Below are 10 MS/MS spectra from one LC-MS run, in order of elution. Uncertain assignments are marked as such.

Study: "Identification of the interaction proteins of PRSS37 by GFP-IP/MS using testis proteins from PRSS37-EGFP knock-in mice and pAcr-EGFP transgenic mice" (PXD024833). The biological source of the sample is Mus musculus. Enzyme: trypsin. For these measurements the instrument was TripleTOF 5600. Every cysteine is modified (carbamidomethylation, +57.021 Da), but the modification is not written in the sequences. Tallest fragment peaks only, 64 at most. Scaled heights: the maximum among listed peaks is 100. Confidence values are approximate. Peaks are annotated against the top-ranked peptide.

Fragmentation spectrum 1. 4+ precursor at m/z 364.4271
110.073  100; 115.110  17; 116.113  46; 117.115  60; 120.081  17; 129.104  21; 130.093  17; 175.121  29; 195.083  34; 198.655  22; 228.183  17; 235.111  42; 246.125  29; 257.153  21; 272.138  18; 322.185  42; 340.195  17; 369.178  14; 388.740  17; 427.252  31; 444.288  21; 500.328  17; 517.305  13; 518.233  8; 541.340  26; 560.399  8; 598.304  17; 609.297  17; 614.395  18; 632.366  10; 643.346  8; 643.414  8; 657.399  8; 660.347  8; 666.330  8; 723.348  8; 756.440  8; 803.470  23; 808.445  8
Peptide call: no reliable match

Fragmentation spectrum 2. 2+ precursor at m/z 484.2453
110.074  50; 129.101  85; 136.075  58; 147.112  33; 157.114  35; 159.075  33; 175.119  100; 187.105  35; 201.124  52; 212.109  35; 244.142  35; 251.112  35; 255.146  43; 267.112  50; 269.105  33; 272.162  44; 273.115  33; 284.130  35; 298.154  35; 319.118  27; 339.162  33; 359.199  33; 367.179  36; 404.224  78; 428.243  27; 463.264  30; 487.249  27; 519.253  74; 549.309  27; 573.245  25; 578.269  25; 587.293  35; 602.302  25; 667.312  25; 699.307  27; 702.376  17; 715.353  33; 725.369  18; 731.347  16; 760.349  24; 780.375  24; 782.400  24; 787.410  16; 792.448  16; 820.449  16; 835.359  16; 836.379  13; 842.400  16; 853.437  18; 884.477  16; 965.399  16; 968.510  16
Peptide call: not identified

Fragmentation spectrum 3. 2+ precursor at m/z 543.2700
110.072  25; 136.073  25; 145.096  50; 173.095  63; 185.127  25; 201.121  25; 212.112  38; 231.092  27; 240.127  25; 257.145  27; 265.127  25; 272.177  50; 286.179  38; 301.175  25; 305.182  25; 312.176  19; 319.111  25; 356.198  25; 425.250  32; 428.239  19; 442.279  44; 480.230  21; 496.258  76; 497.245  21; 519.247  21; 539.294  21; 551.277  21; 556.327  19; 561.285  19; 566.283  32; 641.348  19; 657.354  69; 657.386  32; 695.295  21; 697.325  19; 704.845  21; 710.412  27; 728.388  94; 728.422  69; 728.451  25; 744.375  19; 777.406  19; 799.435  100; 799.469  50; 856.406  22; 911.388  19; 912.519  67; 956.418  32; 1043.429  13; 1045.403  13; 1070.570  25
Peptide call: no confident match

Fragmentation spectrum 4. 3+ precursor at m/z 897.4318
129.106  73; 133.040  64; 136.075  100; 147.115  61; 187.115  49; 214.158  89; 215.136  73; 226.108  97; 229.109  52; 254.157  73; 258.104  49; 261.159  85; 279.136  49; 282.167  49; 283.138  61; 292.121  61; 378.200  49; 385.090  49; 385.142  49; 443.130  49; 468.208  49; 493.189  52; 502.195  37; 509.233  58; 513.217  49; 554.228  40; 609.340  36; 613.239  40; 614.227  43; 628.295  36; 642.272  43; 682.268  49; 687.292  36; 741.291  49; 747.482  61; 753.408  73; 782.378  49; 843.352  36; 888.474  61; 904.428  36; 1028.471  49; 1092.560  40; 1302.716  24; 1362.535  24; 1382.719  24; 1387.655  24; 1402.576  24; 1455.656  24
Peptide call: no reliable match

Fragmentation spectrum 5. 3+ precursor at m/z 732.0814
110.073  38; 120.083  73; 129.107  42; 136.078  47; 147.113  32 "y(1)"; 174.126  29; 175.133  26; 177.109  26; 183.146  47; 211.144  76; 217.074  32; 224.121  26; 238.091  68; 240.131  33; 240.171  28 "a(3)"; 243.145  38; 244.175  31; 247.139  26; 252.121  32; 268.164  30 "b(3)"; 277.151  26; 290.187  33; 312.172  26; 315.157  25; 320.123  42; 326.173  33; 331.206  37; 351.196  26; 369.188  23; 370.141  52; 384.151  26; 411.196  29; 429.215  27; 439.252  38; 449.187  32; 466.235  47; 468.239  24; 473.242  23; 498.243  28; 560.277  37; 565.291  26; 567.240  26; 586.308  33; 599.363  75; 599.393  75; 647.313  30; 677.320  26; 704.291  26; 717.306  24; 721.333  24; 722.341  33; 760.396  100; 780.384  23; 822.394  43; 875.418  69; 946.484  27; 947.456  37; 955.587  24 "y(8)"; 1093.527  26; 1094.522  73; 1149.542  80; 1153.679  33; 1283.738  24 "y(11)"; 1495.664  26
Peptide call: IGPILDNSTLQSEVKPILEK
Confidence: outside chance, 35%

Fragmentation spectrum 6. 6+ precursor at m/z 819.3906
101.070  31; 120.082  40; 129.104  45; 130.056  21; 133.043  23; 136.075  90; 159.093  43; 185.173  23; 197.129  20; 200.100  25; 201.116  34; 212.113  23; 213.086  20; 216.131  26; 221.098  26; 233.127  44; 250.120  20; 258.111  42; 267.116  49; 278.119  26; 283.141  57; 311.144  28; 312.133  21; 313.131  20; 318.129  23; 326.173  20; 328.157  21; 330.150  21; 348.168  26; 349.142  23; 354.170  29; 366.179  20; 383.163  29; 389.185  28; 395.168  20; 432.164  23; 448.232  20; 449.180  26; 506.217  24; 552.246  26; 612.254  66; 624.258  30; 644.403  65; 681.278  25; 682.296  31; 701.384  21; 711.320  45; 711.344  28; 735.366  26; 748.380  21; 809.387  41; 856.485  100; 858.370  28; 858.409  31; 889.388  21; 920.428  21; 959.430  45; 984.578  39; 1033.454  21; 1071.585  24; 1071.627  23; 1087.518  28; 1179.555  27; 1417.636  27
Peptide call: no reliable match

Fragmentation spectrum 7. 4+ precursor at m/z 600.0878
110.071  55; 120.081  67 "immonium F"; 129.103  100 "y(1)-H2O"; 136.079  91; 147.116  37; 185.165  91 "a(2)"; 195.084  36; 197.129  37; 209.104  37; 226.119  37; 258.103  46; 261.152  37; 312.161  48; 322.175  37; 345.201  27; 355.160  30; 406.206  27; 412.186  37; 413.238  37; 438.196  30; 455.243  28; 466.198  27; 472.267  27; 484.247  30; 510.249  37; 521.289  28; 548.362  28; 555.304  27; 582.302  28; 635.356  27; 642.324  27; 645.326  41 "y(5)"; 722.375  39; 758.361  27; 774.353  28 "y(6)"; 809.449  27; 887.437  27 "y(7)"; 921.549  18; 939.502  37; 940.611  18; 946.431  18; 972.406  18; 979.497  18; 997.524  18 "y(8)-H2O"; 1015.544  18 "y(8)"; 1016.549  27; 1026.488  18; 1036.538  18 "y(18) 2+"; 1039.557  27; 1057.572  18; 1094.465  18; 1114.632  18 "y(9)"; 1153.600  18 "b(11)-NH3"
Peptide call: IVLNSADKELSLVKLEYSTFK
Confidence: probable, 90%

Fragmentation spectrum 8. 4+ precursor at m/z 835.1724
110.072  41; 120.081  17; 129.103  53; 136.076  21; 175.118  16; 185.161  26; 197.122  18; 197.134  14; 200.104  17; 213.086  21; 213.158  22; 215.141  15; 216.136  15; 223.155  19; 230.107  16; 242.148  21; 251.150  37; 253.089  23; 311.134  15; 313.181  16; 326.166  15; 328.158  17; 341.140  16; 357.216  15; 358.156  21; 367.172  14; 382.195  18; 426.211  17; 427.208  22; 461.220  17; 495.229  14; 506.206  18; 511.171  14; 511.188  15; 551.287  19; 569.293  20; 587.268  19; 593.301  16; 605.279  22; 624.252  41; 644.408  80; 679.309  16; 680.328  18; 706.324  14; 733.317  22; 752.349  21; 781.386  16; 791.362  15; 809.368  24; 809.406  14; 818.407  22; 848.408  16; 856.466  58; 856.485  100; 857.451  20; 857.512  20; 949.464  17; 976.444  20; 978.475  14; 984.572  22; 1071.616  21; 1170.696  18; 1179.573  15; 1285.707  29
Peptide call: unknown

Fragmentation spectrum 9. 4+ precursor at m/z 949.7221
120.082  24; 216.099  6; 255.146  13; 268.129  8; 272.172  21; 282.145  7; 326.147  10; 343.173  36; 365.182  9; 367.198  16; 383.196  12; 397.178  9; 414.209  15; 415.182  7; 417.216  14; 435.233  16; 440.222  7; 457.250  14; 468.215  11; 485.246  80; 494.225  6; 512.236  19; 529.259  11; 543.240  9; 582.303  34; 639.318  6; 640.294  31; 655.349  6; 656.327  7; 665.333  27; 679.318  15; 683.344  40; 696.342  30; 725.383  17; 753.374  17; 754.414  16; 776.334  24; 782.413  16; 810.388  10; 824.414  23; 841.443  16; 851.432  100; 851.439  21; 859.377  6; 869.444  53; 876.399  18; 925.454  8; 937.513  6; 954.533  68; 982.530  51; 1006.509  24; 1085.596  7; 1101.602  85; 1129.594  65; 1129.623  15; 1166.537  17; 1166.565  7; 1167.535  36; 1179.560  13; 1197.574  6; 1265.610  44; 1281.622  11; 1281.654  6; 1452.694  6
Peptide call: unknown

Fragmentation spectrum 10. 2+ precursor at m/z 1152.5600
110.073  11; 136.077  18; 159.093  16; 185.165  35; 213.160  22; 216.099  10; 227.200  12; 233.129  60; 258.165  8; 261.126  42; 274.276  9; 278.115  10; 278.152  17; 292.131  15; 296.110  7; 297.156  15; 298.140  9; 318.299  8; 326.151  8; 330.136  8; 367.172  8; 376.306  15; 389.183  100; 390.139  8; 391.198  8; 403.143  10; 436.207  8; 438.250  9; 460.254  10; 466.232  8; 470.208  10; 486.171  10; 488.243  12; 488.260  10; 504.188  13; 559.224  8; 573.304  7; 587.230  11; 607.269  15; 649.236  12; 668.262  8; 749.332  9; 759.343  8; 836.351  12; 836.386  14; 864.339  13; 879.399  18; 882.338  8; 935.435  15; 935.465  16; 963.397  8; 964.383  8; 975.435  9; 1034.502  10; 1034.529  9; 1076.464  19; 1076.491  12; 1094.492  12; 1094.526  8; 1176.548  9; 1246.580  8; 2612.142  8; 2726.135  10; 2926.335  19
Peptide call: no peptide assigned